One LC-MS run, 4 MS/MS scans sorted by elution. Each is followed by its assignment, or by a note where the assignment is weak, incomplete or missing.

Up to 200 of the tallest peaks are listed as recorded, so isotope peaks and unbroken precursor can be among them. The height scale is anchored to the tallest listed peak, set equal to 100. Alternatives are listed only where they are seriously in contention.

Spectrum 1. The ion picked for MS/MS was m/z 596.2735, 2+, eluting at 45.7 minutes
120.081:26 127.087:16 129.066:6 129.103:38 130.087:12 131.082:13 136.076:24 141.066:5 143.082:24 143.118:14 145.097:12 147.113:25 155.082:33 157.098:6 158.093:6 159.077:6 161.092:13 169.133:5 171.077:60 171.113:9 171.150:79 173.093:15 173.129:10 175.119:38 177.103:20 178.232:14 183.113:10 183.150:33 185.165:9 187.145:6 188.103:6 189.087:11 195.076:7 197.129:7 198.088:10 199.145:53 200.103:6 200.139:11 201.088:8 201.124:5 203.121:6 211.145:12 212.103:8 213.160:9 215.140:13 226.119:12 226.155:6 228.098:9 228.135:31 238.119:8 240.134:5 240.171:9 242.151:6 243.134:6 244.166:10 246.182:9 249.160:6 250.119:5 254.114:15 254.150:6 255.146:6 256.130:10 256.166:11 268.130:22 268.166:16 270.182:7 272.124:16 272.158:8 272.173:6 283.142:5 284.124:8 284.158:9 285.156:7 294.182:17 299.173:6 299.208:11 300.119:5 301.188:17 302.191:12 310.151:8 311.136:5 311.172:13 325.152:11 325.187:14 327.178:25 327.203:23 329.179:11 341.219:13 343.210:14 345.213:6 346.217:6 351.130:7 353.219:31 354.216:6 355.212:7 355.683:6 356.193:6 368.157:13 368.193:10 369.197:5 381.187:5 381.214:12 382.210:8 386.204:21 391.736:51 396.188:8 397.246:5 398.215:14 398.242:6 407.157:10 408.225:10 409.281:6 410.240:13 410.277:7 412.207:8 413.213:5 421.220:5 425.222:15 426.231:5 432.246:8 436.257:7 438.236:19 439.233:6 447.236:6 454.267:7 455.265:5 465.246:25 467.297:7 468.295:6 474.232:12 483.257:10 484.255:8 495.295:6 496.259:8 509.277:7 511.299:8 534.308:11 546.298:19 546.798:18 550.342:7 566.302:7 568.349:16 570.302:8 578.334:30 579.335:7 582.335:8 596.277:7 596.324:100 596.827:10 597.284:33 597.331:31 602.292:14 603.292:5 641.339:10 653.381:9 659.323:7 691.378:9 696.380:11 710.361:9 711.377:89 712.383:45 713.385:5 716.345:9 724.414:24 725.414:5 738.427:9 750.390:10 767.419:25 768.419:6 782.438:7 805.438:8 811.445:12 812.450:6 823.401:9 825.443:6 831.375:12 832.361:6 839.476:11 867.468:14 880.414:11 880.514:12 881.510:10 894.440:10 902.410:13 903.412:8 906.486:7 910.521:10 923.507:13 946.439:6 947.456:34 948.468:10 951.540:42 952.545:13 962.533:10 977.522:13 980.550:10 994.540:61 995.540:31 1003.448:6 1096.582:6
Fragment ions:
* 147.113 = y1 +K
* 294.182 = y2 +F
* 716.345 = y5 +YAM[Carbamidomethyl]
* 831.375 = y6 +D
* 902.410 = y7 +A
* 1003.448 = y8 +T
* 189.087 = b2 +TS
* 129.103 = y1-H2O
* 130.087 = y1-NH3
* 171.077 = b2-H2O
* 272.124 = b3-H2O
* 161.092 = a2
* 120.081 = imm F
* 136.076 = imm Y
* 903.412 = y7 13C
ID: TSTADYAM[Carbamidomethyl]FK (0.20) / TSTAD[Carbamidomethyl]YAMFK (0.10) / other (0.70)
Localization is not certain.
Observed mass: 1190.532 Da

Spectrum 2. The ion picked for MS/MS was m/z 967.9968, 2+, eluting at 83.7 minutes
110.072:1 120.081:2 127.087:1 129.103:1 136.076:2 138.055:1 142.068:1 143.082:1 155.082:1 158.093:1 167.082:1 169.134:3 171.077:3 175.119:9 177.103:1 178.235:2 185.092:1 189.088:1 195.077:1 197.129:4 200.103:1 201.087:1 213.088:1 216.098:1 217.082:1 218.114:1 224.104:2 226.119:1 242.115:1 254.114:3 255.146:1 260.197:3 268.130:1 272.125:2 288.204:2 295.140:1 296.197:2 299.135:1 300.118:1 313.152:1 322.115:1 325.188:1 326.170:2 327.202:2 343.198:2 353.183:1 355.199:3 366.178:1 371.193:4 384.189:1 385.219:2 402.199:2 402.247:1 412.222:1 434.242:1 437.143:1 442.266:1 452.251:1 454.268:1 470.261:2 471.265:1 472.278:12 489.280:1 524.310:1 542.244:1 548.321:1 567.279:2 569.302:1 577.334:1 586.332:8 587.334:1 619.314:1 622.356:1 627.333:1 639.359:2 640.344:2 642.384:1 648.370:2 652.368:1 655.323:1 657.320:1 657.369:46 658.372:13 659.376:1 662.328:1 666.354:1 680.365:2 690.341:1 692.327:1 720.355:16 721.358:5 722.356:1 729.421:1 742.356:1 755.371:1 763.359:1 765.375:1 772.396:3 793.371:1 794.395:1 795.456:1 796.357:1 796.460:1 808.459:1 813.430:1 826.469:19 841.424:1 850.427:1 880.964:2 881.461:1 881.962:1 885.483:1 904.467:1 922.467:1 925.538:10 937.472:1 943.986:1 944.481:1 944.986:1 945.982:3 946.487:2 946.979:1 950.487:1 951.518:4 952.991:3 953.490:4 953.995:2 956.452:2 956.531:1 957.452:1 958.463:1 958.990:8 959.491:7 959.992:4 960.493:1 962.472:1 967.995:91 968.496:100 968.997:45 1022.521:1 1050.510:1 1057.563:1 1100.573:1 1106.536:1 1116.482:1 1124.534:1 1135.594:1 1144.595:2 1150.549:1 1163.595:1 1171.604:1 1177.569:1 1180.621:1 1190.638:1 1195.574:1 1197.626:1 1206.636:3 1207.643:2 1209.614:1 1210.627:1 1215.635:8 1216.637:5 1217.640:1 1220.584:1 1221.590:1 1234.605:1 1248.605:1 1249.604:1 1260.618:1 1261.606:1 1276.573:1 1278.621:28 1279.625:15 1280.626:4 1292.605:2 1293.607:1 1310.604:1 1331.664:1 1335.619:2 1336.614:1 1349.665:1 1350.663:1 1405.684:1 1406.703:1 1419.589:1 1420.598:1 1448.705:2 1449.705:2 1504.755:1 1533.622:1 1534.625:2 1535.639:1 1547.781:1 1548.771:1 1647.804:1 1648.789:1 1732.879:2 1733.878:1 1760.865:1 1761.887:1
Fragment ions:
* 175.119 = y1 +R
* 288.204 = y2 +L
* 402.247 = y3 +N
* 489.280 = y4 +S
* 586.332 = y5 +P
* 657.369 = y6 +A
* 772.396 = y7 +D
* 885.483 = y8 +I
* 1057.563 = y10 +TA
* 1144.595 = y11 +S
* 1215.635 = y12 +A
* 880.964 = y17++
* 272.125 = b3 +SSP
* 371.193 = b4 +V
* 470.261 = b5 +V
* 720.355 = b7 +ID[Cation:Na]
* 1050.510 = b11
* 1163.595 = b12 +I
* 1278.621 = b13 +D
* 1349.665 = b14 +A
* 1760.865 = b18
* 158.093 = y1-NH3
* 385.219 = y3-NH3
* 471.265 = y4-H2O
* 569.302 = y5-NH3
* 639.359 = y6-H2O
* 640.344 = y6-NH3
* 755.371 = y7-NH3
* 1197.626 = y12-H2O
* 1335.619 = y13-NH3
* 1448.705 = y14-NH3
* 1547.781 = y15-NH3
* 254.114 = b3-H2O
* 353.183 = b4-H2O
* 452.251 = b5-H2O
* 1260.618 = b13-H2O
* 343.198 = a4
* 442.266 = a5
* 1022.521 = a11
* 1135.594 = a12
* 1732.879 = a18
* 958.990 = prec-H2O++
* 967.995 = prec++
* 167.082 = int(SP-H2O)
* 169.134 = int(PV-CO)
* 171.077 = int(ST-H2O)
* 185.092 = int(SP)
* 189.088 = int(ST)
* 197.129 = int(PV)
* 296.197 = int(PVV)
* 299.135 = int(PSN)
* 412.222 = int(PSNL)
* 587.334 = y5 13C
* 658.372 = y6 13C
* 659.376 = y6 13C2
* 721.358 = b7 13C
* 722.356 = b7 13C2
* 881.461 = y17++ 13C
* 881.962 = y17++ 13C2
* 959.491 = prec-H2O++ 13C
* 959.992 = prec-H2O++ 13C2
* 960.493 = prec-H2O++ 13C3
* 968.496 = prec++ 13C
* 968.997 = prec++ 13C2
* 1216.637 = y12 13C
* 1217.640 = y12 13C2
* 1279.625 = b13 13C
* 1280.626 = b13 13C2
* 1336.614 = y13-NH3 13C
* 1350.663 = b14 13C
* 1449.705 = y14-NH3 13C
* 1733.878 = a18 13C
ID: SSPVVIDASTAIDAPSNLR with a sodium ion in place of a proton (+21.982 Da); the site is not settled (0.90)
Protein: Fibronectin (FN1, P02751)
Position in protein: 1983-2001
Observed mass: 1933.979 Da

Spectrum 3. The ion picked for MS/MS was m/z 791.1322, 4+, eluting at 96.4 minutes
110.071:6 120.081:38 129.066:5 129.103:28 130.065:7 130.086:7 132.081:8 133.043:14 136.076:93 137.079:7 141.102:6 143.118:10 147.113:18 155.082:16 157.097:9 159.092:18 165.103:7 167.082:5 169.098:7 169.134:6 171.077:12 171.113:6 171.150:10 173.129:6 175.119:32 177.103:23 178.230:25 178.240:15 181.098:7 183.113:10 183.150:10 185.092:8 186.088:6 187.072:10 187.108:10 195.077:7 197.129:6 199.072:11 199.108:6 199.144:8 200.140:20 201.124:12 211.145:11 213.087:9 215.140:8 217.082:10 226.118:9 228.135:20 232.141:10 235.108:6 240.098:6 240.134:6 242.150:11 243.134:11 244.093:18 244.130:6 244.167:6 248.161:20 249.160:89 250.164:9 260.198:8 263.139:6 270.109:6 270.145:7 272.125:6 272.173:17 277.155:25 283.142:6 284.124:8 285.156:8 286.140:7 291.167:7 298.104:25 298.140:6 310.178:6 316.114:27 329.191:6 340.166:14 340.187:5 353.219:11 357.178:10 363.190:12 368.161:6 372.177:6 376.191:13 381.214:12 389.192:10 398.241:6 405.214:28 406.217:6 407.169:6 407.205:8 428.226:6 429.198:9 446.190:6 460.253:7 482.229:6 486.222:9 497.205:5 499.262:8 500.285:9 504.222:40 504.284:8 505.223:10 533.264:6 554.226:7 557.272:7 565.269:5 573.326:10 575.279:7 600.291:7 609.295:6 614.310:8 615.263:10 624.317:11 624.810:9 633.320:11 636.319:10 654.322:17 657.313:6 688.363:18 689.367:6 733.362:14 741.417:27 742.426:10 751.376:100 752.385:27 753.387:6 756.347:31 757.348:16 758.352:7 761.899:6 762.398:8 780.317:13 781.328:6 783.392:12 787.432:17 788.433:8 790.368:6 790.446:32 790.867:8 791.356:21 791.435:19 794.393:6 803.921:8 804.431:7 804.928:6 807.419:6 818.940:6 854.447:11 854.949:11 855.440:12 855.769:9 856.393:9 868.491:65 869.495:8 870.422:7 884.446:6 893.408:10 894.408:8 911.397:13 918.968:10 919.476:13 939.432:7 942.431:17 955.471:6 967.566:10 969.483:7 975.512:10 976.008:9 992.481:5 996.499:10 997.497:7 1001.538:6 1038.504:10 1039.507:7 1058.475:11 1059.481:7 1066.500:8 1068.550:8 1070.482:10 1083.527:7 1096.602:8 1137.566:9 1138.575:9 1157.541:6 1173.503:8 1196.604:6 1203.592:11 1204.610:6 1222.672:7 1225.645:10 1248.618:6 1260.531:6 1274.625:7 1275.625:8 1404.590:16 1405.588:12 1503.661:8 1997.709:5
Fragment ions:
* 147.113 = y1 +K
* 248.161 = y2 +T
* 363.190 = y3 +N[Deamidated]
* 557.272 = y5 +GH
* 654.322 = y6 +P
* 751.376 = y7 +P
* 376.191 = y7++
* 1058.475 = y9 +FC[Carbamidomethyl]
* 1173.503 = y10 +D
* 1260.531 = y11 +S
* 1404.590 = y13 +GS
* 1503.661 = y14 +V
* 277.155 = b2 +YI
* 405.214 = b3 +Q
* 504.284 = b4 +V
* 129.103 = y1-H2O
* 130.086 = y1-NH3
* 733.362 = y7-H2O
* 614.310 = b10-NH3++
* 249.160 = a2
* 226.118 = int(VGS-H2O)
* 244.130 = int(VGS)
* 389.192 = int(PPGH)
* 407.169 = int(PGHN[Deamidated])
* 504.222 = int(PPGHN[Deamidated])
* 110.071 = imm H
* 120.081 = imm F
* 133.043 = imm C(cam)
* 136.076 = imm Y
* 137.079 = imm Y 13C
* 250.164 = a2 13C
* 406.217 = b3 13C
* 505.223 = int(PPGHN[Deamidated]) 13C
* 752.385 = y7 13C
* 753.387 = y7 13C2
* 1059.481 = y9 13C
* 1405.588 = y13 13C
ID: YIQVVYLHNNN[Deamidated]ISVVGSSDFC[Carbamidomethyl]PPGHN[Deamidated]TK (0.30) / YIQVVYLHNN[Deamidated]NISVVGSSDFC[Carbamidomethyl]PPGHN[Deamidated]TK (0.25) / YIQVVYLHN[Deamidated]NNISVVGSSDFC[Carbamidomethyl]PPGHN[Deamidated]TK (0.25) / other (0.20)
Localization is not certain.
Protein: Decorin (DCN, P07585)
Position in protein: 293-320
Observed mass: 3160.500 Da

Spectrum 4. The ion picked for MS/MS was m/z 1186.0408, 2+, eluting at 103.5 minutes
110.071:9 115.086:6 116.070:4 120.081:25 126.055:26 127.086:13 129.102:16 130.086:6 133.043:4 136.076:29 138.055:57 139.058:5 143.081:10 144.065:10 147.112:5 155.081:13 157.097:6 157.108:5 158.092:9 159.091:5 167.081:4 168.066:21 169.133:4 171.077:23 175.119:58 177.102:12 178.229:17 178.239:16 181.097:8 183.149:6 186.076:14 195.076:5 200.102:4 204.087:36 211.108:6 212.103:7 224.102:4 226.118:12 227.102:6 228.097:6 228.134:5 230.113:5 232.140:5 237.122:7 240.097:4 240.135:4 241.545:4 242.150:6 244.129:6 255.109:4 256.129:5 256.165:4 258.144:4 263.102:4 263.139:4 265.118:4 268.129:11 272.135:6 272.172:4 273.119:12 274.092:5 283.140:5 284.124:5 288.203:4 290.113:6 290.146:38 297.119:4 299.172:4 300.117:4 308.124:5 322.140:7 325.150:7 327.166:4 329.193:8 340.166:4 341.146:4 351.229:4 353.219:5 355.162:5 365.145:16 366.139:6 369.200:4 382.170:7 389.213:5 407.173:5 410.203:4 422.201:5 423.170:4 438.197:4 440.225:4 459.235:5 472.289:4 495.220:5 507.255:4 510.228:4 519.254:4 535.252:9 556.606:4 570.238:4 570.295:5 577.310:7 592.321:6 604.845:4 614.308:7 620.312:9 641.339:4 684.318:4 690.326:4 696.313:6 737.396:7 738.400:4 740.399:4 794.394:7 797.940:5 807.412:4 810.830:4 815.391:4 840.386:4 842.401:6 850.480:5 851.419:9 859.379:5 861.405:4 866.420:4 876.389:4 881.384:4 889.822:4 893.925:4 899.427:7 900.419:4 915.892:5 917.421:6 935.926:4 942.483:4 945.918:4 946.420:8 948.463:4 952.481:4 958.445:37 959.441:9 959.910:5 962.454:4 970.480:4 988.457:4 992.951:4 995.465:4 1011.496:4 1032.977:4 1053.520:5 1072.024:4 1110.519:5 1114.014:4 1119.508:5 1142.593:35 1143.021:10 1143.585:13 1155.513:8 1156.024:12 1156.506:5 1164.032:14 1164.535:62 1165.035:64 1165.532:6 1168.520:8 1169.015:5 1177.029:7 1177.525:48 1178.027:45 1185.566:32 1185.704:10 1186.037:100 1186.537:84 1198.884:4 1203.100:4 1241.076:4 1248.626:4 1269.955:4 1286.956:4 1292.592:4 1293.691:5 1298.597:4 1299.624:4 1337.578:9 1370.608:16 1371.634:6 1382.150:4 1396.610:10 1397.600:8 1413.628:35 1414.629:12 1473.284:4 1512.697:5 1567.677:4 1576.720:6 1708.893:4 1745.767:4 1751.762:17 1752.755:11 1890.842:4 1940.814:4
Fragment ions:
* 175.119 = y1 +R
* 290.146 = y2 +D
* 389.213 = y3 +V
* 696.313 = y5 +C[Carbamidomethyl]F
* 859.379 = y6 +Y
* 958.445 = y7 +V
* 1337.578 = y10 +TYD
* 1567.677 = y12 +TE
* 1751.762 = y14 +PS
* 876.389 = y14++
* 1114.014 = y18++
* 308.124 = b2 +[Carbamyl]-TY
* 365.145 = b3 +G
* 620.312 = b5 +VR
* 1298.597 = b11
* 1413.628 = b12 +D
* 1512.697 = b13 +V
* 157.108 = y1-H2O
* 158.092 = y1-NH3
* 272.135 = y2-H2O
* 273.119 = y2-NH3
* 519.254 = y4-NH3
* 1890.842 = y15-NH3
* 945.918 = y15-NH3++
* 995.465 = y16-NH3++
* 290.113 = b2-H2O
* 1396.610 = b12-NH3
* 592.321 = a5
* 1177.029 = prec-H2O++
* 1177.525 = prec-NH3++
* 1186.037 = prec++
* 407.173 = int(C[Carbamidomethyl]FV)
* 423.170 = int(VYC[Carbamidomethyl])
* 570.238 = int(VYC[Carbamidomethyl]F)
* 120.081 = imm F
* 133.043 = imm C(cam)
* 136.076 = imm Y
* 946.420 = y15-NH3++ 13C
* 959.441 = y7 13C
* 1178.027 = prec-NH3++ 13C
* 1186.537 = prec++ 13C
* 1414.629 = b12 13C
* 1752.755 = y14 13C
ID: [Carbamyl]-TYGVRPSTETYDVYC[Carbamidomethyl]FVDR (0.90)
Formula: C104H151N27O35S
Monoisotopic mass: 2370.0587 Da
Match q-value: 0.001
Protein: Aggrecan core protein (ACAN, P16112)
Position in protein: 557-575
Observed mass: 2370.067 Da

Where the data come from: Sample: Homo sapiens. Experimental condition: material: nucleus pulposus; treatment: ex vivo explant culture with heavy arginine and lysine in hypoxia (1% oxygen); time: 7 days; medium: arginine- and lysine-free alpha-MEM with 10% dialysed FBS, Arg6 and Lys4. Cleavage enzyme: trypsin. Spectra were acquired by HCD fragmentation; the instrument was Orbitrap Fusion Lumos.